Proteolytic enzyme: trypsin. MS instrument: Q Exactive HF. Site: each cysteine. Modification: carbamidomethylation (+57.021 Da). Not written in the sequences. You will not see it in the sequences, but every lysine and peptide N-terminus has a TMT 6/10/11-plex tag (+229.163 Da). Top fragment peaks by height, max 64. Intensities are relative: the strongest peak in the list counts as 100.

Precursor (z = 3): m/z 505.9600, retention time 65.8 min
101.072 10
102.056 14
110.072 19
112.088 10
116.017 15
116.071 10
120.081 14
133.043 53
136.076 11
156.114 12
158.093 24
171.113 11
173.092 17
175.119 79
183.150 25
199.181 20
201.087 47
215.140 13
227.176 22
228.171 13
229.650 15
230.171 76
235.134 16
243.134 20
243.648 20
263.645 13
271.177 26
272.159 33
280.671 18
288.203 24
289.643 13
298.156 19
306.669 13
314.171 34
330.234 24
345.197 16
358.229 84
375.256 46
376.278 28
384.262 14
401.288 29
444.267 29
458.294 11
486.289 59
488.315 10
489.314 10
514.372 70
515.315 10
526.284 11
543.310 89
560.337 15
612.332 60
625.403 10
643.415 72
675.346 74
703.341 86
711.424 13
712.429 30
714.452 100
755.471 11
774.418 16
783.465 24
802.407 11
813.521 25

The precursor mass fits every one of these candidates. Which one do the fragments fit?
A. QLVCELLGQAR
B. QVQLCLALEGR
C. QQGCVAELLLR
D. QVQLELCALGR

QQGCVAELLLR, candidate C.

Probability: 99%
Peak identities:
101.072 → immonium Q
102.056 → immonium E
112.088 → immonium R-NH3
133.043 → immonium C(cam)
158.093 → y1-NH3
171.113 → int VA
173.092 → int AE-CO
175.119 → y1
199.181 → int LL-CO
201.087 → int AE
215.140 → int EL-CO
227.176 → int LL
230.171 → whole tag
243.134 → int EL
271.177 → y2-NH3
288.203 → y2
314.171 → int AEL
330.234 → a1
358.229 → b1
384.262 → y3-NH3
401.288 → y3
458.294 → a2
486.289 → b2
514.372 → y4
515.315 → a3
526.284 → b3-NH3
543.310 → b3
625.403 → y5-H2O
643.415 → y5
675.346 → a4
703.341 → b4
714.452 → y6
774.418 → a5
802.407 → b5
813.521 → y7